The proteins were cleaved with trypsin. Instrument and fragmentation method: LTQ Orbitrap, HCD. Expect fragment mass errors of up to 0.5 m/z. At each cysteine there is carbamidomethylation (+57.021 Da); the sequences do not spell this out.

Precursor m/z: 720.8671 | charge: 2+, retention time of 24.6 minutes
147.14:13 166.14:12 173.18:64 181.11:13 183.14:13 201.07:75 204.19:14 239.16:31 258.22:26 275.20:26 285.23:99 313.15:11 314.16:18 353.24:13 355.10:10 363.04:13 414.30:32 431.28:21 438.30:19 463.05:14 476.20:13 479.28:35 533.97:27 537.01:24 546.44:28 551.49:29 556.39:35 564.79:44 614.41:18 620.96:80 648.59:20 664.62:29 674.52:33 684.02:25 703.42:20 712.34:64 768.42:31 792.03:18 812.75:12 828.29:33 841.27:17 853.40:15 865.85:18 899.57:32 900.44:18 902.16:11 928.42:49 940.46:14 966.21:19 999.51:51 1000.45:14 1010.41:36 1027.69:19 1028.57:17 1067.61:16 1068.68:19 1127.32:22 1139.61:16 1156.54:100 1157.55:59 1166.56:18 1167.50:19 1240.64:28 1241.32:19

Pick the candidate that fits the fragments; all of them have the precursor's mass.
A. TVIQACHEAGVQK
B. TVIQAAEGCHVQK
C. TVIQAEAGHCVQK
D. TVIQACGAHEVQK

A, that is, TVIQACHEAGVQK. In terms of matched b and y ions, the counts are 15 for A, 12 for B, 12 for C and 13 for D.

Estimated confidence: confident, 99%
What each peak is: 147.14 = y1 | 173.18 = a2 | 183.14 = b2-H2O | 201.07 = b2 | 258.22 = y2-NH3 | 275.20 = y2 | 314.16 = b3 | 414.30 = a4 or y4-NH3 | 431.28 = y4 | 620.96 = y11 2+ | 712.34 = prec-H2O 2+ | 768.42 = y7 | 928.42 = y8 | 999.51 = y9 | 1000.45 = y9 isotope | 1010.41 = b9 | 1067.61 = b10 | 1166.56 = b11 | 1240.64 = y11